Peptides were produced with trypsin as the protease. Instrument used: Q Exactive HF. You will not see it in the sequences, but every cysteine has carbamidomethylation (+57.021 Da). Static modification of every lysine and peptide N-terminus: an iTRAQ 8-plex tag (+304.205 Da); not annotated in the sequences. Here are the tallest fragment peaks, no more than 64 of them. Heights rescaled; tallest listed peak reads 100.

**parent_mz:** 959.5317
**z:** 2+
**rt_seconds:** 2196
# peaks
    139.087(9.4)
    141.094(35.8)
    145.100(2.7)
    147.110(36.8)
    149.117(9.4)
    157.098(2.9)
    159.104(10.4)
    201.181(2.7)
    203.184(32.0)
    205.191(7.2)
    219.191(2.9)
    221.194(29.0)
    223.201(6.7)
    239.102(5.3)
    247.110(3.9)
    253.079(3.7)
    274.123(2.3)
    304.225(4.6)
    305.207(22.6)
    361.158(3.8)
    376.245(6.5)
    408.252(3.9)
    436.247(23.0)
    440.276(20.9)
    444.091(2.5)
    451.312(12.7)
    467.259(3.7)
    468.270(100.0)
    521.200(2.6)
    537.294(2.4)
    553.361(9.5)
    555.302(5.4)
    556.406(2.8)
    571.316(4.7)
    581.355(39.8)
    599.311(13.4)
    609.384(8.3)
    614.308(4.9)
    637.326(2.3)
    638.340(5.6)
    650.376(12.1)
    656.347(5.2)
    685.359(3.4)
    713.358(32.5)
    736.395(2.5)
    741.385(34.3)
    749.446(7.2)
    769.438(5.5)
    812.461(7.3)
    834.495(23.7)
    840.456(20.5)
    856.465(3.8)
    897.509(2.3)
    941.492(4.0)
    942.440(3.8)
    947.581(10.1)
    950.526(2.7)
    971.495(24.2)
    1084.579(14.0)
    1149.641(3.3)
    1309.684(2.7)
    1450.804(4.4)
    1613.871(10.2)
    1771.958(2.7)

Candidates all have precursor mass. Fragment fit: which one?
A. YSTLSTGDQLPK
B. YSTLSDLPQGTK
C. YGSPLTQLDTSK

Answer B: YSTLSDLPQGTK. Count the b and y ions that match: 8 for A, 14 for B and 3 for C.

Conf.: 99%
Peaks accounted for:
  440.276 a_1
  451.312 y_1
  468.270 b_1
  537.294 b_2-18
  555.302 b_2
  609.384 y_3
  638.340 b_3-18
  656.347 b_3
  769.438 b_4
  834.495 y_5
  856.465 b_5
  947.581 y_6
  950.526 p-18^2
  971.495 b_6
  1084.579 b_7
  1149.641 y_8
  1309.684 b_9
  1450.804 y_11